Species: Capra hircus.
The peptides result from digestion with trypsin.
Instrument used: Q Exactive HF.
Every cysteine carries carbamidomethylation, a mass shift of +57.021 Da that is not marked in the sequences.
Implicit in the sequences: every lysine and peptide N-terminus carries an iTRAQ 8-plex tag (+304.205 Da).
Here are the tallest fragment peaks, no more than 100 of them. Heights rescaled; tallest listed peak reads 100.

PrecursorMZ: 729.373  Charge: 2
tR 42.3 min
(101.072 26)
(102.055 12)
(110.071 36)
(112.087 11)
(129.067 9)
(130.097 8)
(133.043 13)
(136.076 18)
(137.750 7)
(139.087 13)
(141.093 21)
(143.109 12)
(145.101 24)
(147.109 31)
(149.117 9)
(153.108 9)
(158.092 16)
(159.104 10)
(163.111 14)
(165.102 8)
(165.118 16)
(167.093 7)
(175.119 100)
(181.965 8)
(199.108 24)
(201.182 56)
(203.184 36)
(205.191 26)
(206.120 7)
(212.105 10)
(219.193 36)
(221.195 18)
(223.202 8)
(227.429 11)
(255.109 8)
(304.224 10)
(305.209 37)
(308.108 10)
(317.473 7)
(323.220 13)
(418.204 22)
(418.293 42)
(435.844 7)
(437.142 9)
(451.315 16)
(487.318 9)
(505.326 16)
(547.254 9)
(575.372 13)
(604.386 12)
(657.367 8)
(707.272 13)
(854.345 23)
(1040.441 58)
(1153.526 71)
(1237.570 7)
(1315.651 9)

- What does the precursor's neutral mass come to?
  Taking the proton mass 1.00728 off the m/z and then multiplying by 2 gives 1456.731 Da.

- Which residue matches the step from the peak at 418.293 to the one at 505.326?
  With a residue mass of 87.032, serine (S) matches the gap of 87.033.

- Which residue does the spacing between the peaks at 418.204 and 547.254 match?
  Gap of 129.050 observed, consistent with residue mass 129.043 for glutamate (E).

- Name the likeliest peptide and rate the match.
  {"LSVFCEQDR": "99%"}

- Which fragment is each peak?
  175.119,y1
418.204,y3
547.254,y4
707.272,y5
854.345,y6
1040.441,y8
418.293,b1
505.326,b2
604.386,b3
158.092,y1-NH3
487.318,b2-H2O
101.072,imm. Q
102.055,imm. E
112.087,imm. R-NH3
133.043,imm. C(cam)
305.209,cleaved tag

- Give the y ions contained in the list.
  y1, y3, y4, y5, y6 and y8.

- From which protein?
  Pleckstrin homology domain-containing family A member 7 (PLEKHA7, A0A452EGM9), residues 731 to 739; number of other genes with the same peptide: 6.

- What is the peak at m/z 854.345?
  mz=854.345; ion=y6; description=the last 6 residues (FCEQDR), charge 1+